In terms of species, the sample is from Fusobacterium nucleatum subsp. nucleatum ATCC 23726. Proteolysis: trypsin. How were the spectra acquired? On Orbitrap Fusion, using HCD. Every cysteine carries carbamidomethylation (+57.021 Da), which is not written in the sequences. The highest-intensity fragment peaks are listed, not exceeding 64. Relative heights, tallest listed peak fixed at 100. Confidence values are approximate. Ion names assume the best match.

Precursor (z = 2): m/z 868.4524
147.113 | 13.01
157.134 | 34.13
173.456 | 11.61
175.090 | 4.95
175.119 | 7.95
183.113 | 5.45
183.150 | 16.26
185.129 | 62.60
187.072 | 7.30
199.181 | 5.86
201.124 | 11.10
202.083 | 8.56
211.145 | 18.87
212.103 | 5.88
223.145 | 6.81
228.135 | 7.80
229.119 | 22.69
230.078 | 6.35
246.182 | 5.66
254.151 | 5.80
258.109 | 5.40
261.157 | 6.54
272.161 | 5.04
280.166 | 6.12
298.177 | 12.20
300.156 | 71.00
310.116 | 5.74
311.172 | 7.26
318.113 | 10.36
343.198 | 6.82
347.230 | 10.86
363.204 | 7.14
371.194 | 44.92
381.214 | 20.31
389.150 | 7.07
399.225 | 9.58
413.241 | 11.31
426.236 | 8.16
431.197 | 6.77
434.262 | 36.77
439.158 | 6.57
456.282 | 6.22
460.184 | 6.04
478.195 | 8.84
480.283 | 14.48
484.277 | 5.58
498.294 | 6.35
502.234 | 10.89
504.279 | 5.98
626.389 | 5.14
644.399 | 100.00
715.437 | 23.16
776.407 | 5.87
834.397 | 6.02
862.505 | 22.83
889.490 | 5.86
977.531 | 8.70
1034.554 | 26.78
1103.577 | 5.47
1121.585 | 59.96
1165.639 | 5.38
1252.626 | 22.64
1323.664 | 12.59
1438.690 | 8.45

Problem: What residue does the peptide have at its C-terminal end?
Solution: Lysine (K)

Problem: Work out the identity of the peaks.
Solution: 147.11 is y(1), 157.13 is a(2), 183.11 is int IS-H2O, 183.15 is int PI-CO, 185.13 is b(2), 187.07 is int DA, 201.12 is int IS, 211.15 is int PI, 229.12 is int LD, 246.18 is y(2), 280.17 is int PIS-H2O, 298.18 is int PIS, 300.16 is int ALD, 318.11 is int DAM, 347.23 is y(3), 371.19 is int ALDA, 399.23 is int PIST, 413.24 is b(4), 431.20 is int LDAM, 434.26 is y(4), 456.28 is a(5), 484.28 is b(5), 498.29 is int PISTV, 626.39 is y(6)-H2O, 644.40 is y(6), 715.44 is y(7), 862.51 is y(8), 977.53 is y(9), 1034.55 is y(10), 1103.58 is y(11)-H2O, 1121.59 is y(11), 1252.63 is y(12), 1323.66 is y(13), 1438.69 is y(14)

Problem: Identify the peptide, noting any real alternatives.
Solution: IALDAMSGDFAPISTVK (prob. 0.99)

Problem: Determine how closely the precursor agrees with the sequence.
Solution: +2.3 ppm, based on a calculated m/z of 868.4504.

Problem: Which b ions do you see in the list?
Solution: b2, b4 and b5.

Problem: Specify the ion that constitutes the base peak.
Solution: The annotation at m/z 644.399 is y(6), which stands for the last 6 residues (PISTVK), charge 1+.

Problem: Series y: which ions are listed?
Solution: y1, y2, y3, y4, y6, y7, y8, y9, y10, y11, y12, y13 and y14.